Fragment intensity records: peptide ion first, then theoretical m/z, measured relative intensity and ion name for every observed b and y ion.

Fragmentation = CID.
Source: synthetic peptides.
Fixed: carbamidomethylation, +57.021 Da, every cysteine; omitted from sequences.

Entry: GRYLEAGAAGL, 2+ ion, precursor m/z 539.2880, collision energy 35
Peak: 946.474 / 21 b10, Peak: 889.453 / 70 b9,
Peak: 864.446 / 2 y9, Peak: 818.416 / 48 b8,
Peak: 747.378 / 8 b7, Peak: 701.383 / 35 y8,
Peak: 690.357 / 18 b6, Peak: 619.320 / 26 b5,
Peak: 588.299 / 10 y7, Peak: 510.777 / 4 y10^2+,
Peak: 490.277 / 14 b4, Peak: 473.741 / 100 b10^2+,
Peak: 459.256 / 50 y6, Peak: 445.230 / 46 b9^2+,
Peak: 409.711 / 13 b8^2+, Peak: 388.219 / 11 y5,
Peak: 377.193 / 4 b3, Peak: 331.198 / 5 y4,
Peak: 260.160 / 17 y3, Peak: 214.130 / 1 b2,
Peak: 189.123 / 23 y2